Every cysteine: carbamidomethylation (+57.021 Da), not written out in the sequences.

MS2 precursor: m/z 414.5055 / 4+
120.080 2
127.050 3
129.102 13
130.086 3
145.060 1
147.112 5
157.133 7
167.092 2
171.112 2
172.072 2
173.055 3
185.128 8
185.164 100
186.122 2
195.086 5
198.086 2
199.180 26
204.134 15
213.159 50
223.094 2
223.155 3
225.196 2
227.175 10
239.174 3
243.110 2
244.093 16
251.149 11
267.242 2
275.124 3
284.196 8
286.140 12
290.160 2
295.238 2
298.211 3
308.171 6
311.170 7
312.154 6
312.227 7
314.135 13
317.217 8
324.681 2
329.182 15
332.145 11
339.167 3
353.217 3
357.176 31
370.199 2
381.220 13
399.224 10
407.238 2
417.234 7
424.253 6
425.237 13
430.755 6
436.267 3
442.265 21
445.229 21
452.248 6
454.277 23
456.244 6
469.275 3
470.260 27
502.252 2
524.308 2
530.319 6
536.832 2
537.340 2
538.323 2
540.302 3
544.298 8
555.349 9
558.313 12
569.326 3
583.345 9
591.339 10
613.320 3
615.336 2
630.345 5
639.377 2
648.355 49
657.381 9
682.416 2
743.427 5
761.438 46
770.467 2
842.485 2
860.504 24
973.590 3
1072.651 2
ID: LLGN(+0.98)AIVIVLGHHLGK
Probability correct: 98%
Alternatives: none
Modifications: deamidation on N4
Molecular formula: C77H131N21O19
Error: -0.1 ppm
Explained intensity: 55%
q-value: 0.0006
Annotated peaks:
648.355  y6
761.438  y7
357.176  int. LGN(+0.98)A
470.260  b5
199.180  a2
860.504  y8
454.277  y4
442.265  a5
445.229  int. LGHH
244.093  int. GN(+0.98)A
204.134  y2
129.102  y1-18
381.220  y7(2+)
286.140  int. LGN(+0.98)
332.145  int. GHH
591.339  y5
227.175  b2
399.224  b4
583.345  b6
555.349  a6
317.217  y3
284.196  b3
312.227  int. VIV
452.248  b5-18
430.755  y8(2+)
308.171  int. LGH
147.112  y1
130.086  y1-17
973.590  y9
436.267  y4-18
324.681  y6(2+)
407.238  int. VLGH
682.416  b7
536.832  y10(2+)
1072.651  y10
186.122  y2-18

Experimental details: Proteolysis: trypsin. Data acquired on Q Exactive Plus.